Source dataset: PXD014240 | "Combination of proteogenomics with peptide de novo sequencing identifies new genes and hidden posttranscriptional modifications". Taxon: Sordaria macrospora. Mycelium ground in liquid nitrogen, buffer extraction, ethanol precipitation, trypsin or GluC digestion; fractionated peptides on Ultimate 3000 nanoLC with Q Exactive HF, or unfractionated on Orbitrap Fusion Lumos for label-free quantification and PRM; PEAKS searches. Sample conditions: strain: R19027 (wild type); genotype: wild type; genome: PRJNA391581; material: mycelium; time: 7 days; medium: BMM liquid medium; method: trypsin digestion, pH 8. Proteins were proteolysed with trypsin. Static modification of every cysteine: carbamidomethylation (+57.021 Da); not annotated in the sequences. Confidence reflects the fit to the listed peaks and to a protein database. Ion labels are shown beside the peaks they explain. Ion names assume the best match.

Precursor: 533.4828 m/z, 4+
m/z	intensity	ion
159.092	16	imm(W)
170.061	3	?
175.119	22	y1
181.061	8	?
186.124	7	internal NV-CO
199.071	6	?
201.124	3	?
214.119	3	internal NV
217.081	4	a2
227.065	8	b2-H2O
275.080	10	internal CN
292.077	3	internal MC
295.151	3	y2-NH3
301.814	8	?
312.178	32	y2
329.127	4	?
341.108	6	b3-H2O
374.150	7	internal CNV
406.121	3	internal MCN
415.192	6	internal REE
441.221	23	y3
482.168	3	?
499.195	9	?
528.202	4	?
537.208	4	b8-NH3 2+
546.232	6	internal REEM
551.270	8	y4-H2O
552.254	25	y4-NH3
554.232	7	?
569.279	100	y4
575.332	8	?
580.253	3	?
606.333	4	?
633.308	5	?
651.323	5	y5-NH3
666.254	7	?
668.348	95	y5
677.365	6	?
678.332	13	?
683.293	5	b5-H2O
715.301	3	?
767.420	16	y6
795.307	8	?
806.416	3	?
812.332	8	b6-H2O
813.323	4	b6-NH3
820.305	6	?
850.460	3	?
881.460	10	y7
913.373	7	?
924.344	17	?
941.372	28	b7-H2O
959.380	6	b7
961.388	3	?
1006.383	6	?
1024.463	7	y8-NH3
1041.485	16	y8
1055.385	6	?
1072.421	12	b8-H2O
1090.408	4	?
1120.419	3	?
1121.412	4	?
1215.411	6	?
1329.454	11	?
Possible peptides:
  EDNWREEMCNVVQEHR 0.99
Chemical formula: C86H131N29O31S2
Precursor mass error: +0.6 ppm
Share of listed intensity explained: 73%
Bonds covered: 9 of 15
Species: Sordaria macrospora
Order not fixed by the main ion series: E1-E7